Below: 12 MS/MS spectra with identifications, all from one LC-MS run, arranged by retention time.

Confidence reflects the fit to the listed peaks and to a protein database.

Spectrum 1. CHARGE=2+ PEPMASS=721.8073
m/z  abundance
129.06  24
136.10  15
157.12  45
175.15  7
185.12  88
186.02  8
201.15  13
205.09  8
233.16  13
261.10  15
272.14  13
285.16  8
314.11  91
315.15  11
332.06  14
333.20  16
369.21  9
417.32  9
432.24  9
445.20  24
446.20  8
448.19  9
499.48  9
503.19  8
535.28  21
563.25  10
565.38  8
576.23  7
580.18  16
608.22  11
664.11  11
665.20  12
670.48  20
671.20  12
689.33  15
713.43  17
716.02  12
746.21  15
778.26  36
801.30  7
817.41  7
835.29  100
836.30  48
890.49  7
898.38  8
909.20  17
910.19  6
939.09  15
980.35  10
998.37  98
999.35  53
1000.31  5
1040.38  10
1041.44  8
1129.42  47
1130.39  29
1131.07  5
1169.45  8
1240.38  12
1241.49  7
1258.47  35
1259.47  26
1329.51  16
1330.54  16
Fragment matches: [(205.09, "y2 +DA"), (333.20, "y3 +K"), (448.19, "y4 +D"), (535.28, "y5 +S"), (664.11, "y6 +E"), (778.26, "y8 +GG"), (835.29, "y9 +G"), (998.37, "y10 +Y"), (1129.42, "y11 +M"), (565.38, "y11^2+"), (1258.47, "y12 +E"), (1329.51, "y13 +A"), (185.12, "b2 +LA"), (314.11, "b3 +E"), (445.20, "b4 +M"), (608.22, "b5 +Y"), (817.41, "y9-H2O"), (980.35, "y10-H2O"), (890.49, "b9-H2O"), (157.12, "a2"), (580.18, "a5"), (665.20, "b6 or y13^2+"), (136.10, "imm(Y)"), (446.20, "b4 M+1"), (836.30, "y9 M+1"), (999.35, "y10 M+1"), (1130.39, "y11 M+1"), (1259.47, "y12 M+1"), (1330.54, "y13 M+1")]
Putative peptide: LAEMYGGGESDKDA (prob. 99%)

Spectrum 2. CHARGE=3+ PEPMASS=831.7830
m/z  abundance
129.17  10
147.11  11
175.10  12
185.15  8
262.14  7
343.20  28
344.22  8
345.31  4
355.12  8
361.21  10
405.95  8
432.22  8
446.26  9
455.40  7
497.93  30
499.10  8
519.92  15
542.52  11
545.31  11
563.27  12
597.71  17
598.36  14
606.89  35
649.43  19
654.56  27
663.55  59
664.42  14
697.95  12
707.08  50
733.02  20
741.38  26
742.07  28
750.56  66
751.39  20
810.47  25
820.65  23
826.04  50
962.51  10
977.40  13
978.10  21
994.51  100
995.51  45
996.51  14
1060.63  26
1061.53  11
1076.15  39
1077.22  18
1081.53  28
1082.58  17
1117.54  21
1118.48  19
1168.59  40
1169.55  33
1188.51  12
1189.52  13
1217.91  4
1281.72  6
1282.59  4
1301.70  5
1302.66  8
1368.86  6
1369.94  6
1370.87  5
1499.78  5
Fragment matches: [(147.11, "y1 +K"), (343.20, "y3 +PV"), (810.47, "y8"), (405.95, "y8^2+"), (994.51, "y10 +PS"), (497.93, "y10^2+"), (1081.53, "y11 +S"), (1168.59, "y12 +S"), (1281.72, "y13 +L"), (1368.86, "y14 +S"), (455.40, "b9^2+"), (519.92, "b10^2+ +E"), (563.27, "b11^2+ +S"), (606.89, "b12^2+ +S"), (663.55, "b13^2+ +L"), (707.08, "b14^2+ +S"), (1499.78, "b15 +S"), (750.56, "b15^2+"), (978.10, "b20^2+"), (1076.15, "b22^2+ +PV"), (129.17, "y1-H2O"), (597.71, "b12-H2O^2+"), (654.56, "b13-H2O^2+"), (697.95, "b14-H2O^2+"), (741.38, "b15-H2O^2+"), (826.04, "parent-H2O^3+"), (995.51, "y10 M+1"), (1082.58, "y11 M+1"), (1169.55, "y12 M+1"), (1282.59, "y13 M+1"), (1369.94, "y14 M+1")]
Putative peptide: KGRPALASQESSLSSPSPSSPVPVK (prob. 90%)

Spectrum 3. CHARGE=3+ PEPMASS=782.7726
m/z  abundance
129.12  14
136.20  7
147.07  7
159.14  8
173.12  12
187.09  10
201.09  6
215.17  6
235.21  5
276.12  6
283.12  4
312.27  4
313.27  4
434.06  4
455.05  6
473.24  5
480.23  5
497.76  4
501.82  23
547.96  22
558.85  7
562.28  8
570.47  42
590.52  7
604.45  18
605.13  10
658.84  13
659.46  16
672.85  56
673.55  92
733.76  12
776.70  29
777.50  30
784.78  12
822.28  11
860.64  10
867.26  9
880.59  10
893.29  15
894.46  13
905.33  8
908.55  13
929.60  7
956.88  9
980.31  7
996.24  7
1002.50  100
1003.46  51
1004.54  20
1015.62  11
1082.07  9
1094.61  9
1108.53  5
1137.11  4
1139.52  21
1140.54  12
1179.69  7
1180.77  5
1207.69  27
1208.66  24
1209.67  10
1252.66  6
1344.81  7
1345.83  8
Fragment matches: [(276.12, "y2 +TR"), (905.33, "y8"), (1002.50, "y9 +P"), (501.82, "y9^2+"), (1139.52, "y10 +H"), (570.47, "y10^2+"), (1252.66, "y11 +I"), (480.23, "y12^3+ +W"), (129.12, "b3^2+ +AKG"), (908.55, "b9"), (1094.61, "b10 +W"), (547.96, "b10^2+"), (1207.69, "b11 +I"), (604.45, "b11^2+"), (1344.81, "b12 +H"), (672.85, "b12^2+"), (893.29, "b16^2+"), (473.24, "y4-NH3"), (860.64, "y15-H2O^2+"), (880.59, "a9"), (159.14, "imm(W)"), (1003.46, "y9 M+1"), (1140.54, "y10 M+1"), (1208.66, "b11 M+1")]
Putative peptide: AKGRVPVLSWIHPESQATITR (prob. 90%)

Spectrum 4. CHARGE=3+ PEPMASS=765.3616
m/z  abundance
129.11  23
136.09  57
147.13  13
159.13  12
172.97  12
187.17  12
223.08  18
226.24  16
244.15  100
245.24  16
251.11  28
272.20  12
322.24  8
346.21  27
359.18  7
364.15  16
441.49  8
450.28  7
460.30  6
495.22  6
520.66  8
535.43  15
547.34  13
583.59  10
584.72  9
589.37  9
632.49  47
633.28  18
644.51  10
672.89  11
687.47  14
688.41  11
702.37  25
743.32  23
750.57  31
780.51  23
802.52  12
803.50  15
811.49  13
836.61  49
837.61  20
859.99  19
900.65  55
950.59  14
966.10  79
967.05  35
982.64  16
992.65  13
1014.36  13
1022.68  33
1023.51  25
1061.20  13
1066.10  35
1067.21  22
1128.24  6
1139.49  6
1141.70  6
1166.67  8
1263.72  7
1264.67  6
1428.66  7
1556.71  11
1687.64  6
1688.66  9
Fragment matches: [(147.13, "y1 +K"), (244.15, "y2 +P"), (359.18, "y3 +D"), (460.30, "y4 +T"), (589.37, "y5 +E"), (702.37, "y6 +I"), (803.50, "y7 +T"), (950.59, "y8 +F"), (1166.67, "y10 +DT"), (583.59, "y10^2+"), (743.32, "y12^2+ +YR"), (836.61, "y14^2+ +GE"), (900.65, "y15^2+ +Q"), (966.10, "y16^2+ +M"), (644.51, "y16^3+"), (1022.68, "y17^2+ +I"), (1066.10, "y18^2+ +S"), (251.11, "b2 +YS"), (364.15, "b3 +I"), (495.22, "b4 +M"), (672.89, "b11^2+"), (129.11, "y1-H2O"), (226.24, "y2-H2O"), (346.21, "b3-H2O"), (1687.64, "b14-H2O"), (223.08, "a2"), (136.09, "imm(Y)")]
Putative peptide: YSIMQGEYRDTFTIETDPK (prob. 99%)

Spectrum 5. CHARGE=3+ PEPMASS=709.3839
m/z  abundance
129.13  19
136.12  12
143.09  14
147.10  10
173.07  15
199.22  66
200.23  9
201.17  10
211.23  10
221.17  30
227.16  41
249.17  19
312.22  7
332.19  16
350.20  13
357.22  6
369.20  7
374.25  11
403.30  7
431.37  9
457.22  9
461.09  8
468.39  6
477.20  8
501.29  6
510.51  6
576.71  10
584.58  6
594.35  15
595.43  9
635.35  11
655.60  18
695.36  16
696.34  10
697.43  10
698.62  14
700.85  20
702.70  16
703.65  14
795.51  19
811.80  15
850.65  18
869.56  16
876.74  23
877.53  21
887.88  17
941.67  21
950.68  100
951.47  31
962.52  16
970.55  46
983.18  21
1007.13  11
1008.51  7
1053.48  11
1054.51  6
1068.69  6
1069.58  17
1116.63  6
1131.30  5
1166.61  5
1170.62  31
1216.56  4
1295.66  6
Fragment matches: [(147.10, "y1 +K"), (594.35, "y5"), (695.36, "y6 +T"), (1053.48, "y9 +ETQ"), (1166.61, "y10 +L"), (1295.66, "y11 +E"), (950.68, "y16^2+"), (1007.13, "y17^2+ +I"), (227.16, "b2 +II"), (461.09, "b4 +FS"), (795.51, "b14^2+"), (129.13, "y1-H2O"), (941.67, "y16-H2O^2+"), (199.22, "a2"), (374.25, "y3 or b3"), (876.74, "y15^2+ or b15^2+"), (136.12, "imm(Y)"), (1054.51, "y9 M+1")]
Putative peptide: IIFSLEKELETQTGYVQK (prob. 99%)

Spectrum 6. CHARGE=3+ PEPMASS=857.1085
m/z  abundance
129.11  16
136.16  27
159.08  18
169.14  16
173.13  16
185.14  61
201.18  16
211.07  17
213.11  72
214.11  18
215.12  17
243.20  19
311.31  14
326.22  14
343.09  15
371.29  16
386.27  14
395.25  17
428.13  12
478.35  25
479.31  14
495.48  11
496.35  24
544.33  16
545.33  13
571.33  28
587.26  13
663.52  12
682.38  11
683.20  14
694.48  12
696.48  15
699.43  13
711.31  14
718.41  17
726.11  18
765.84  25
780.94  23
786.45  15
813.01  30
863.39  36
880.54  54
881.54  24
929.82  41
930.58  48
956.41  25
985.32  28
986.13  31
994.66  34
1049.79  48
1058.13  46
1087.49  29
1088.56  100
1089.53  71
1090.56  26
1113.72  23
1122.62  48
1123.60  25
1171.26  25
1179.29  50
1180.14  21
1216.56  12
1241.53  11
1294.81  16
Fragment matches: [(587.26, "y5"), (718.41, "y6 +M"), (956.41, "y8 +TH"), (1087.49, "y9 +M"), (765.84, "y13^2+"), (880.54, "y15^2+ +ET"), (929.82, "y16^2+ +V"), (1058.13, "y18^2+ +QQ"), (1122.62, "y19^2+ +E"), (1179.29, "y20^2+ +L"), (213.11, "b2 +LV"), (326.22, "b3 +L"), (711.31, "b6 +EQQ"), (129.11, "y1-H2O"), (243.20, "y2-NH3"), (185.14, "a2"), (544.33, "y9^2+ or y14^3+")]
Putative peptide: LVLEQQVETTNQVMTHMNNVLK (prob. 99%)

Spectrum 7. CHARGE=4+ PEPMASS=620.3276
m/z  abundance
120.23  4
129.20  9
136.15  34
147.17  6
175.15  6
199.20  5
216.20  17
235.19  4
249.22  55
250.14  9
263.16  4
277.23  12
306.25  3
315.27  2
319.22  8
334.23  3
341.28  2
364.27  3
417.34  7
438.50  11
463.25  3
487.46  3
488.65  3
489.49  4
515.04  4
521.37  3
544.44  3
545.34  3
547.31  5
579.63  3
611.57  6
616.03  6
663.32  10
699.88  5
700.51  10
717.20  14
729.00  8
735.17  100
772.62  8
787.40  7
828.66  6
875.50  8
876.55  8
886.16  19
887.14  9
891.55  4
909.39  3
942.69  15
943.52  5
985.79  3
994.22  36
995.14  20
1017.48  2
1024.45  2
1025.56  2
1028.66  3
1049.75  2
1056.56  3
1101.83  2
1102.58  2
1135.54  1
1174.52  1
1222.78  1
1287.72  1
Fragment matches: [(147.17, "y1 +K"), (544.44, "y5"), (787.40, "y7 +QD"), (1028.66, "y9 +LK"), (515.04, "y9^2+"), (579.63, "y10^2+ +E"), (828.66, "y14^2+"), (886.16, "y15^2+ +D"), (942.69, "y16^2+ +I"), (994.22, "y17^2+ +C"), (663.32, "y17^3+"), (1101.83, "y19^2+ +SQ"), (735.17, "y19^3+"), (277.23, "b2 +YI"), (364.27, "b3 +S"), (129.20, "y1-H2O"), (249.22, "a2"), (616.03, "parent-H2O^4+"), (136.15, "imm(Y)")]
Putative peptide: YISQCIDEIKQELKQDNIAVK (prob. 99%)

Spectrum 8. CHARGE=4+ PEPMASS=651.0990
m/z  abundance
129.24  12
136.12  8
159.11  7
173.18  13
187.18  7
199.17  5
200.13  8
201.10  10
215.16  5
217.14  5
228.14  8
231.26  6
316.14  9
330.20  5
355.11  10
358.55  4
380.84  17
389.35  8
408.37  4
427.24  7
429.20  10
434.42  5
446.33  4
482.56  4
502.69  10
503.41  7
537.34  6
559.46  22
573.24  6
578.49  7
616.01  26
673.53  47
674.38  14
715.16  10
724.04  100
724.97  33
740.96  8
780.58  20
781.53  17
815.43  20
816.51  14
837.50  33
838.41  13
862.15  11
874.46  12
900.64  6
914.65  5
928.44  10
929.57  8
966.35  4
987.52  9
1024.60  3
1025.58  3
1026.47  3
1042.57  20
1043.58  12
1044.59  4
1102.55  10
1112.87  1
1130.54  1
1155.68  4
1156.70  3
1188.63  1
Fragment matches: [(330.20, "y5^2+"), (380.84, "y6^2+ +T"), (502.69, "y8^2+ +ED"), (559.46, "y9^2+ +L"), (616.01, "y10^2+ +L"), (673.53, "y11^2+ +D"), (724.04, "y12^2+ +T"), (780.58, "y13^2+ +I"), (837.50, "y14^2+ +N"), (389.35, "b3 +KIF"), (573.24, "b5 +PS"), (815.43, "b7 +LE"), (408.37, "b7^2+"), (928.44, "b8 +L"), (1042.57, "b9 +N"), (1155.68, "b10 +I"), (578.49, "b10^2+"), (987.52, "y8-NH3"), (1024.60, "b9-H2O"), (1025.58, "b9-NH3"), (816.51, "b7 M+1"), (929.57, "b8 M+1"), (1043.58, "b9 M+1"), (1156.70, "b10 M+1")]
Putative peptide: KIFPSLELNITDLLEDTPRQCR (prob. 99%)

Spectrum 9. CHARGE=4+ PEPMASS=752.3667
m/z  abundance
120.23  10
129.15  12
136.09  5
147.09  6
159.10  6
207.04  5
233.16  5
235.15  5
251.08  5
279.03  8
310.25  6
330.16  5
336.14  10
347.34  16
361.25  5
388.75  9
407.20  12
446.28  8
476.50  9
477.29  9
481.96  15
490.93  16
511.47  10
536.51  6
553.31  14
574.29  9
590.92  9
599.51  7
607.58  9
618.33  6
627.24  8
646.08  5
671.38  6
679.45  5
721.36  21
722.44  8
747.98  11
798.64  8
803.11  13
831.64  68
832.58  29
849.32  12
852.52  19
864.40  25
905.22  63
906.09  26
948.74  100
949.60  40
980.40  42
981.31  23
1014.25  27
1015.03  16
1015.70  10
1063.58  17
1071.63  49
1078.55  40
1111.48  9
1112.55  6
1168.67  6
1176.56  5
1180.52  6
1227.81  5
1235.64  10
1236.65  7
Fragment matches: [(147.09, "y1 +K"), (310.25, "y2 +Y"), (553.31, "y4 +GW"), (864.40, "y7 +PVD"), (1063.58, "y9 +KA"), (1176.56, "y10 +L"), (803.11, "y14^2+"), (831.64, "y15^2+ +G"), (905.22, "y16^2+ +F"), (948.74, "y17^2+ +S"), (1014.25, "y18^2+ +M"), (1078.55, "y20^2+ +GA"), (574.29, "b5"), (721.36, "b6 +F"), (361.25, "b6^2+"), (852.52, "b7 +M"), (980.40, "b9 +GA"), (490.93, "b9^2+"), (1111.48, "b10 +M"), (1227.81, "b23^2+"), (129.15, "y1-H2O"), (1180.52, "b11-H2O"), (747.98, "parent-H2O^4+"), (120.23, "imm(F)"), (136.09, "imm(Y)"), (159.10, "imm(W)"), (722.44, "b6 M+1"), (981.31, "b9 M+1"), (1112.55, "b10 M+1")]
Putative peptide: TSRNDFMGAMSFGVSELLKAPVDGWYK (prob. 99%)

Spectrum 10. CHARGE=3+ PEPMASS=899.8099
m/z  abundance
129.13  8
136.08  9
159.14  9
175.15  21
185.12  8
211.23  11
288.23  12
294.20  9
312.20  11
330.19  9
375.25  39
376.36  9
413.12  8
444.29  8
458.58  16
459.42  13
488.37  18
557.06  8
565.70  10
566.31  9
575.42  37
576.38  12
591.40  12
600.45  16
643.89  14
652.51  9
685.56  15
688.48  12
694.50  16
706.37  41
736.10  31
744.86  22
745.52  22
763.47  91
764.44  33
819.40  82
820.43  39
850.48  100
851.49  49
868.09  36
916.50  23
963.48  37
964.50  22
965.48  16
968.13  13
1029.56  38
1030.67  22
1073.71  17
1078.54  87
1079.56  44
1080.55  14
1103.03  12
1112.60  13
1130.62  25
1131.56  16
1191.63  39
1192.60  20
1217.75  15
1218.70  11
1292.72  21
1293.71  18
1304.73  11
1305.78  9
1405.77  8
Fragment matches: [(175.15, "y1 +R"), (288.23, "y2 +I"), (375.25, "y3 +S"), (488.37, "y4 +I"), (575.42, "y5 +S"), (763.47, "y7 +GM"), (850.48, "y8 +S"), (963.48, "y9 +L"), (1078.54, "y10 +D"), (1191.63, "y11 +L"), (1292.72, "y12 +T"), (444.29, "b4"), (591.40, "b5 +F"), (819.40, "b7 +DL"), (916.50, "b8 +P"), (1029.56, "b9 +L"), (1130.62, "b10 +T"), (566.31, "b10^2+"), (1217.75, "b11 +S"), (1304.73, "b12 +S"), (1405.77, "b13 +T"), (868.09, "b16^2+ +TLD"), (968.13, "b18^2+ +LS"), (1112.60, "b10-H2O"), (643.89, "b12-H2O^2+"), (694.50, "b13-H2O^2+"), (744.86, "b14-H2O^2+"), (706.37, "y6 or b6"), (376.36, "y3 M+1"), (576.38, "y5 M+1"), (764.44, "y7 M+1"), (820.43, "b7 M+1"), (851.49, "y8 M+1"), (964.50, "y9 M+1"), (1030.67, "b9 M+1"), (1079.56, "y10 M+1"), (1131.56, "b10 M+1"), (1192.60, "y11 M+1"), (1218.70, "b11 M+1"), (1293.71, "y12 M+1")]
Putative peptide: SRLSFDLPLTSSTTLDLSGMSISIR (prob. 99%)

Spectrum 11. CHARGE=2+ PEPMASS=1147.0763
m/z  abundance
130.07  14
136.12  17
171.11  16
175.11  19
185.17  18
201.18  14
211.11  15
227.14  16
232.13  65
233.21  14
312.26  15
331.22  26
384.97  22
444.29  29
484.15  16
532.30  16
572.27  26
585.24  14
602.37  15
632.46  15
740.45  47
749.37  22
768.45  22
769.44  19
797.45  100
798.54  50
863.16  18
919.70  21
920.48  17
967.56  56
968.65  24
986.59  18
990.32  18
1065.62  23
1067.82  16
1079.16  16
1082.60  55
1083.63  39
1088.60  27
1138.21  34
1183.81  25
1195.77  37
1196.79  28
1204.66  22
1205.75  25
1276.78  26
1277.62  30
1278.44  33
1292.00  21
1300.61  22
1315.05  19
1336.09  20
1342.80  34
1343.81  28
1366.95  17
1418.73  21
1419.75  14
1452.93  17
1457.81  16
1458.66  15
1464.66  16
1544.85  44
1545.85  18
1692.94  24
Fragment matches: [(175.11, "y1 +R"), (232.13, "y2 +G"), (331.22, "y3 +V"), (444.29, "y4 +L"), (572.27, "y5 +Q"), (740.45, "y7 +PA"), (797.45, "y8 +G"), (967.56, "y10 +GL"), (1082.60, "y11 +D"), (1195.77, "y12 +L"), (1342.80, "y13 +F"), (1457.81, "y14 +D"), (1544.85, "y15 +S"), (185.17, "b2 +LA"), (602.37, "b6"), (749.37, "b7 +F"), (1065.62, "y11-NH3"), (585.24, "b6-NH3"), (1138.21, "parent-H2O^2+"), (798.54, "y8 M+1"), (968.65, "y10 M+1"), (1083.63, "y11 M+1"), (1196.79, "y12 M+1"), (1343.81, "y13 M+1"), (1458.66, "y14 M+1"), (1545.85, "y15 M+1")]
Putative peptide: LASDSQFSDFLDGLGPAQLVGR (prob. 99%)

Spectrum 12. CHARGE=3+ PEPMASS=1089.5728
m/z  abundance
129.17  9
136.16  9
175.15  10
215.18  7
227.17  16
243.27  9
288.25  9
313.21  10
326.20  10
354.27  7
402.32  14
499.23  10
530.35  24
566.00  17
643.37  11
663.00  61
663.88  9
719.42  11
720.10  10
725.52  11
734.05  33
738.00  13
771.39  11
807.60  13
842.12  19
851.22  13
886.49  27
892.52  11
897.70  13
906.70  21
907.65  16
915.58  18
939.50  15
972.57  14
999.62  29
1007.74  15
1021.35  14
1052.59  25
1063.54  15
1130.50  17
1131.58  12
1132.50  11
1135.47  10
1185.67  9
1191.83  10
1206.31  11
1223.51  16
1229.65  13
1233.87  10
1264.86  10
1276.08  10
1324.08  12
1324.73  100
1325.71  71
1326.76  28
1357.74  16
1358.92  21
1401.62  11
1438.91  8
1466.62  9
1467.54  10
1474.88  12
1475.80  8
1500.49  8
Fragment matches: [(175.15, "y1 +R"), (288.25, "y2 +L"), (402.32, "y3 +N"), (530.35, "y4 +Q"), (643.37, "y5 +I"), (771.39, "y6 +Q"), (886.49, "y7 +D"), (999.62, "y8 +L"), (1324.73, "y11 +PEV"), (663.00, "y11^2+"), (719.42, "y12^2+ +L"), (313.21, "b3 +LAQ"), (939.50, "b8"), (1052.59, "b9 +L"), (734.05, "b13^2+"), (807.60, "b14^2+ +F"), (851.22, "b15^2+ +S"), (915.58, "b16^2+ +E"), (842.12, "b15-H2O^2+"), (906.70, "b16-H2O^2+"), (1325.71, "y11 M+1")]
Putative peptide: LAQLERLDLGNNEFSELPEVLDQIQNLR (prob. 99%)

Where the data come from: The sample analysed here came from Mus musculus. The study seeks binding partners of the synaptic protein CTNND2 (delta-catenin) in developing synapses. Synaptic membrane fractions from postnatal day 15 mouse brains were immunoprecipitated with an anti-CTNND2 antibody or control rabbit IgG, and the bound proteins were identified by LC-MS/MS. The sample: strain: Swiss; material: brain synaptic membrane fraction; time: postnatal day 15. Cleavage enzyme: trypsin. Mass spectrometer Orbitrap Fusion, fragmentation HCD. Fragment masses are of low resolution, good to about 0.5 m/z.